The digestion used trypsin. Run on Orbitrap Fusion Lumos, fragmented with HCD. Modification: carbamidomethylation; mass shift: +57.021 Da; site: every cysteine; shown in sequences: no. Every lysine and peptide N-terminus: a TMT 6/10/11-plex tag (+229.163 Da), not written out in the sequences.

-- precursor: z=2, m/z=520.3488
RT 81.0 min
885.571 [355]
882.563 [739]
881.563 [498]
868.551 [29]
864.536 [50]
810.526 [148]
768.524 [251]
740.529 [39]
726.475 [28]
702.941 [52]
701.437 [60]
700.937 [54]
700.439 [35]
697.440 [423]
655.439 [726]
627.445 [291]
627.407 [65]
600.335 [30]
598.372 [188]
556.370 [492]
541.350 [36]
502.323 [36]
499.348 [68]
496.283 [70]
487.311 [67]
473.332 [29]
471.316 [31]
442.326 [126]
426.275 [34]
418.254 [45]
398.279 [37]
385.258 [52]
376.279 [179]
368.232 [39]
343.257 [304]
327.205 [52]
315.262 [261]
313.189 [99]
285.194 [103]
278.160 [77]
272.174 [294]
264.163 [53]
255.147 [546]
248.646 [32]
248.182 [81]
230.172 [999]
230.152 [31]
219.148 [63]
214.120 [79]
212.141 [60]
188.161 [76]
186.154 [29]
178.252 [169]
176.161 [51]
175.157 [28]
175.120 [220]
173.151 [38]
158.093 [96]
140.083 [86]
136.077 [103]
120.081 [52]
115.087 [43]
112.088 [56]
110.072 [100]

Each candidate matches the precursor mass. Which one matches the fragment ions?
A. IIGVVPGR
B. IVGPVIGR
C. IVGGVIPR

C fits best. In terms of matched b and y ions, the counts are 3 for A, 7 for B and 12 for C.

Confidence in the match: 99%
Peak labels: y1 (175.120), y2 (272.174), y3 (385.258), y5 (541.350), y6 (598.372), y7 (697.440), b1 (343.257), b2 (442.326), b3 (499.348), b4 (556.370), b5 (655.439), b6 (768.524), y1-NH3 (158.093), y2-NH3 (255.147), y3-NH3 (368.232), a1 (315.262), a5 (627.445), a6 (740.529), VGG internal (214.120), VGGV internal (313.189), GGVI internal (327.205), immonium R-NH3 (112.088), whole tag (230.172)